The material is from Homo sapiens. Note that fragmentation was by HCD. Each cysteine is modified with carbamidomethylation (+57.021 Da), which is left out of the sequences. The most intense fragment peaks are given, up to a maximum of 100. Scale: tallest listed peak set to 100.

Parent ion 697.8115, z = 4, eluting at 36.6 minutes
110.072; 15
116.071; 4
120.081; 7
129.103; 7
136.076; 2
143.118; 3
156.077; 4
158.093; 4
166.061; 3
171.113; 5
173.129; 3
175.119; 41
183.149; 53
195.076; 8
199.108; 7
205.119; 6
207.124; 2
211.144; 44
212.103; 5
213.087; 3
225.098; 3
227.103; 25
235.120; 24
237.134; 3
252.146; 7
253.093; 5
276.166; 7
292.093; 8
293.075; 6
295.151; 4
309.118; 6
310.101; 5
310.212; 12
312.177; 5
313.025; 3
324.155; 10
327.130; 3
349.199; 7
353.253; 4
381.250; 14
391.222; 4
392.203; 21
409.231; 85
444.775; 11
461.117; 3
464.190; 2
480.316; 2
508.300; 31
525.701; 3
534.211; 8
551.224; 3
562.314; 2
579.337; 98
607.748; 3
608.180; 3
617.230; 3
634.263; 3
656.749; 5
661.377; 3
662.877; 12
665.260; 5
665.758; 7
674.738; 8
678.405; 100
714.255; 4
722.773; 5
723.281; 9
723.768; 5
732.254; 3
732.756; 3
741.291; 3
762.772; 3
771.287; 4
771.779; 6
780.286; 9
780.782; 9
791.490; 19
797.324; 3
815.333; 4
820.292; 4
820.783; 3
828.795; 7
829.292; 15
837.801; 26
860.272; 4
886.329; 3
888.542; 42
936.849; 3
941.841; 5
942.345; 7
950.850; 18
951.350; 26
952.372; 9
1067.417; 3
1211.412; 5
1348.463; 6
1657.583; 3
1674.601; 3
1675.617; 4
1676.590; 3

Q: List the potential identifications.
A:
#1 NPDHSTYHDFDDDDPEPLVAVPHR [almost certain]

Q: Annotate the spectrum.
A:
Imm-H	110.072
Imm-F	120.081
Imm-Y	136.076
VA-CO internal	143.118
y1-NH3	158.093
VA internal	171.113
y1	175.119
PL-CO internal	183.149
b2-NH3	195.076
PE-CO internal	199.108
y3++	205.119
PH-CO internal	207.124
PL internal	211.144
b2	212.103
PD internal	213.087
HS internal	225.098
PE internal	227.103
PH internal	235.120
DH internal	253.093
y2-NH3	295.151
b3-H2O	309.118
b3-NH3	310.101
PLV internal	310.212
y2	312.177
PEP internal	324.155
b3	327.130
PLVA internal	381.250
y3-H2O	391.222
y3-NH3	392.203
y3	409.231
y8++	444.775
DDDD internal	461.117
b4	464.190
PLVAV internal	480.316
y4	508.300
b9-NH3++	525.701
b9++	534.211
b5	551.224
y5-NH3	562.314
y5	579.337
b10++	607.748
b6-H2O	634.263
b11-NH3++	656.749
y6-NH3	661.377
b11++	665.260
b11++ isotope	665.758
y6	678.405
b12-NH3++	714.255
b12++	722.773
b12++ isotope	723.281
b13-H2O++	771.287
b13-NH3++	771.779
b13++	780.286
b13++ isotope	780.782
y7	791.490
b7-H2O	797.324
b7	815.333
b14-H2O++	828.795
b14-NH3++	829.292
b14++	837.801
b15++	886.329
y8	888.542
b16-H2O++	941.841
b16-NH3++	942.345
b16++	950.850
b16++ isotope	951.350
b9	1067.417
b14-NH3	1657.583
b14	1674.601
b14 isotope	1675.617